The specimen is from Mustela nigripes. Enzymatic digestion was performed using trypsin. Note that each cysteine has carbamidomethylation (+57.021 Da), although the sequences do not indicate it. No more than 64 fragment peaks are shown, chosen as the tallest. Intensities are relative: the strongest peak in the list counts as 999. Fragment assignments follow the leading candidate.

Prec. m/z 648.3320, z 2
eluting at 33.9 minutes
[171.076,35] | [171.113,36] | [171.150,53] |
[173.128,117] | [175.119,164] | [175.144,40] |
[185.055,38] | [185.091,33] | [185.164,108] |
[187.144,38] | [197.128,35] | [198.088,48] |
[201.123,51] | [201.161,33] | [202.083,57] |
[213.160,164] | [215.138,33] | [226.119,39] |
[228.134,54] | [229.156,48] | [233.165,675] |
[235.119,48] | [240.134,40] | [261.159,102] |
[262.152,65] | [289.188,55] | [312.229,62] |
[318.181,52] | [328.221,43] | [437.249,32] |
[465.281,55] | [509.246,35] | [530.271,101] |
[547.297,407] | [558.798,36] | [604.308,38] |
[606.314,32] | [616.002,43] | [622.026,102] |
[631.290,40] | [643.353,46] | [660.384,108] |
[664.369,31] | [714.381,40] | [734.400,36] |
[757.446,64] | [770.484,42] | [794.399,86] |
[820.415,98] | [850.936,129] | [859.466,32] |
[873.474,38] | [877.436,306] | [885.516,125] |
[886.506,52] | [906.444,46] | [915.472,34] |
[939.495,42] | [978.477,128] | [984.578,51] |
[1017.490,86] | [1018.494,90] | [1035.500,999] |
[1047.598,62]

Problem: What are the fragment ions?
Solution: 175.12 [y1]; 547.30 [y4]; 660.38 [y5]; 820.42 [y6]; 877.44 [y7]; 978.48 [y8]; 1035.50 [y9]; 261.16 [b2]; 318.18 [b3]; 530.27 [y4-NH3]; 643.35 [y5-NH3]; 1017.49 [y9-H2O]; 509.25 [y9-H2O 2+]; 233.17 [a2]; 171.11 [internal IG]; 226.12 [internal PQ]; 1018.49 [y9-H2O 13C]

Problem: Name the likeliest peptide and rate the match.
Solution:
1. FIGTGCLPQFR, probability 99%

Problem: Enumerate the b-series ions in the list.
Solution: b2 and b3.

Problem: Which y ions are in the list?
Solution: y1, y4, y5, y6, y7, y8 and y9.

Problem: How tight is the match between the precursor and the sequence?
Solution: The calculated value is m/z 648.3319, and the resulting error is +0.2 ppm.

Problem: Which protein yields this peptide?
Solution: Acrosin (ACR, M3XRX2, Mustela putorius), residues 158 to 168.